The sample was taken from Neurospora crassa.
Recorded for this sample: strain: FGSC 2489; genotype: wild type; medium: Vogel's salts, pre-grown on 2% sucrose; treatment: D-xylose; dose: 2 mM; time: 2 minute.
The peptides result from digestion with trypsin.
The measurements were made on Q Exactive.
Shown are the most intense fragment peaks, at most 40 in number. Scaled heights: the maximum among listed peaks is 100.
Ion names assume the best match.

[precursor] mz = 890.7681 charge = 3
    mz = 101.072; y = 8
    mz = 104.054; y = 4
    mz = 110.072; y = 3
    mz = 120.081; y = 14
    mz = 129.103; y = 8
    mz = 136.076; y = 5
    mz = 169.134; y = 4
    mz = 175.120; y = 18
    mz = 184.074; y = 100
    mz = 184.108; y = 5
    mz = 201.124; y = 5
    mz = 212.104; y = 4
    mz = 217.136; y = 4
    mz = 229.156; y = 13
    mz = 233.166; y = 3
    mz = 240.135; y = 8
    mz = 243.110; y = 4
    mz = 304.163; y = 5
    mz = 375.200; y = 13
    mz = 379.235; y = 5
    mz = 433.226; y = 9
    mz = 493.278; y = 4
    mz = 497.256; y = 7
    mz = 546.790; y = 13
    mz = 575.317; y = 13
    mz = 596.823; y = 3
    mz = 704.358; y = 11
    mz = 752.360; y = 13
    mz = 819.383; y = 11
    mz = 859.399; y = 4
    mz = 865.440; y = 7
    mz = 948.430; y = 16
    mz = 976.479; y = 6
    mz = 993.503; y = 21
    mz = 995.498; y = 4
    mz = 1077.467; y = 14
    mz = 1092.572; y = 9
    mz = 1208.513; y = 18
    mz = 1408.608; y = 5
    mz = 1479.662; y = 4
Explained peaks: 175.120 y1 | 304.163 y2 | 375.200 y3 | 575.317 y5 | 704.358 y6 | 819.383 y7 | 948.430 y8 | 1077.467 y9 | 1208.513 y10 | 1479.662 y13 | 212.104 b2 | 493.278 b5 | 752.360 b8 | 865.440 b9 | 993.503 b10 | 1092.572 b11 | 976.479 b10-NH3 | 184.108 a2 | 201.124 internal LS | 379.235 internal PPAL | 101.072 imm Q | 104.054 imm M
Matches:
1. NPPALSDGLQVVASLMEEDESLAER (confidence 99%)
Modified residues: none
Formula: C112H184N30O43S
Precursor error: -1.1 ppm
Source protein: Elongator complex protein 1 (NCU01486, V5INF5)
Location: 838-862
Measured neutral mass: 2669.282 Da
Order not fixed by the main ion series: N1-P2, P3-L5, S6-G8, A13-L15, S21-L22